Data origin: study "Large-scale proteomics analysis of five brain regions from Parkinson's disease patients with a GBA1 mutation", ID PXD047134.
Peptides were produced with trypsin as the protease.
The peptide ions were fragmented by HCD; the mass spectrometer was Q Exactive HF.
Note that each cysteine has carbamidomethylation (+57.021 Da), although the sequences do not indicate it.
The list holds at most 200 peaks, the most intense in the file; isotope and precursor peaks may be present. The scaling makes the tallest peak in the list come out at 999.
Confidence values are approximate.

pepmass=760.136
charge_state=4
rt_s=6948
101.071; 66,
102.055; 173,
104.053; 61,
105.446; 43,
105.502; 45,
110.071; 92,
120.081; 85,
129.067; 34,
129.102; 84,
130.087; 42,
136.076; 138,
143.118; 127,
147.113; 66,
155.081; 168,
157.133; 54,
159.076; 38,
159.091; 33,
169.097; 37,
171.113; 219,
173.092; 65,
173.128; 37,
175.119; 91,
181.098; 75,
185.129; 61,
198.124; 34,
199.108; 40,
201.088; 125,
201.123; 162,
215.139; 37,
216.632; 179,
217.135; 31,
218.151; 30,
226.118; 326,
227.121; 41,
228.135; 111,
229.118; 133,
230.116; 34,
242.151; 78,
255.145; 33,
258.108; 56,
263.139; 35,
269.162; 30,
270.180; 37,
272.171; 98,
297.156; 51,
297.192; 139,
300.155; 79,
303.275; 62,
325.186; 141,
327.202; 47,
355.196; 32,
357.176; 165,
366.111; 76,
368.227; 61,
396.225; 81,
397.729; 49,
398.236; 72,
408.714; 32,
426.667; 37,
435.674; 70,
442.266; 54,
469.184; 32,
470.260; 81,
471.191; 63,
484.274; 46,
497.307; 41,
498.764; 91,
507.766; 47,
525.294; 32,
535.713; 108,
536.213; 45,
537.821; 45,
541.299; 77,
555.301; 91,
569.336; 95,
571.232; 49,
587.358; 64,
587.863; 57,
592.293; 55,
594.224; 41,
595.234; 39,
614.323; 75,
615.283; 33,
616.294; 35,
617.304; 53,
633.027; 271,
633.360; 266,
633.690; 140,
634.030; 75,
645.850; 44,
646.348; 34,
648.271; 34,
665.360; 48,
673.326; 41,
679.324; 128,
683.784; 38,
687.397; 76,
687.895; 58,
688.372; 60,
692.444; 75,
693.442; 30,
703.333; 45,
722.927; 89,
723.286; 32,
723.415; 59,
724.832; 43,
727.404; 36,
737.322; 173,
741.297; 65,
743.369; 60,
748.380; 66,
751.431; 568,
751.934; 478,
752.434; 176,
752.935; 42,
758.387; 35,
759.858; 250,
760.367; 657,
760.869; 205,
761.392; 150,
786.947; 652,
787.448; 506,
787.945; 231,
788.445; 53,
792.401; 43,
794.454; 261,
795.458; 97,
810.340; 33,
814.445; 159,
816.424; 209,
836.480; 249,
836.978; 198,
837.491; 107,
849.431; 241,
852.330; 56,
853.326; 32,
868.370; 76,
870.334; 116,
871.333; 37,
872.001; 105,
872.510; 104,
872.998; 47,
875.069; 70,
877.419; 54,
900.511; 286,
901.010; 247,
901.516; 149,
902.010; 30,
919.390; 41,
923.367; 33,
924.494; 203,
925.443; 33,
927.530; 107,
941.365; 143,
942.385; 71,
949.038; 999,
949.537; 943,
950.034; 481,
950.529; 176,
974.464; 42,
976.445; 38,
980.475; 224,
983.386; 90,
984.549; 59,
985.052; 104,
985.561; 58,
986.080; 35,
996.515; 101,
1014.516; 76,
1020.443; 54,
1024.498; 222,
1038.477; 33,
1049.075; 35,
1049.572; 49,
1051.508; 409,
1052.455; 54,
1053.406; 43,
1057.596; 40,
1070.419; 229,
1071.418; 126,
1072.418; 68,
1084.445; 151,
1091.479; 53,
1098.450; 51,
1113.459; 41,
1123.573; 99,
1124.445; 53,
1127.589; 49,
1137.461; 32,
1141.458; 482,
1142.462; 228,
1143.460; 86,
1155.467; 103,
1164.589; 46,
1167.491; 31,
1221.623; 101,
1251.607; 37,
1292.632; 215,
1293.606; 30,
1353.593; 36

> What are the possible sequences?
EMAHGSQEAEAPGAVAGAAEVPREPPILPR (99%)

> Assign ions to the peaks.
175.119  y1
272.171  y2
692.444  y6
537.821  y9++
587.358  y10++
687.397  y12++
751.431  y14++
786.947  y15++
836.480  y16++
872.001  y17++
900.511  y18++
949.038  y19++
633.027  y19+++
984.549  y20++
1049.075  y21++
469.184  b4
741.297  b7
870.334  b8
435.674  b8++
471.191  b9++
1070.419  b10
535.713  b10++
1141.458  b11
571.232  b11++
648.271  b13++
683.784  b14++
255.145  y2-NH3
368.227  y3-NH3
723.286  b7-H2O
852.330  b8-H2O
426.667  b8-H2O++
923.367  b9-H2O
102.055  a1
1113.459  a11
129.067  int GA
143.118  int AV-CO
155.081  int PG
169.097  int AP
171.113  int AV
173.092  int EA-CO
201.088  int EA
201.123  int EV-CO
226.118  int APG
228.135  int GAV
229.118  int EV
242.151  int AVA
258.108  int QE
297.156  int APGA
300.155  int AEV
325.186  int PGAV
396.225  int PGAVA
101.071  imm(Q)
104.053  imm(M)
110.071  imm(H)
227.121  int APG 13C
536.213  b10++ 13C
587.863  y10++ 13C
633.360  y19+++ 13C
633.690  y19+++ 13C2
634.030  y19+++ 13C3
687.895  y12++ 13C
693.442  y6 13C
751.934  y14++ 13C
752.434  y14++ 13C2
752.935  y14++ 13C3
787.448  y15++ 13C
787.945  y15++ 13C2
788.445  y15++ 13C3
836.978  y16++ 13C
853.326  b8-H2O 13C
871.333  b8 13C
872.510  y17++ 13C
901.010  y18++ 13C
901.516  y18++ 13C2
902.010  y18++ 13C3
949.537  y19++ 13C
950.034  y19++ 13C2
950.529  y19++ 13C3
985.052  y20++ 13C
985.561  y20++ 13C2
1049.572  y21++ 13C
1071.418  b10 13C
1072.418  b10 13C2
1142.462  b11 13C
1143.460  b11 13C2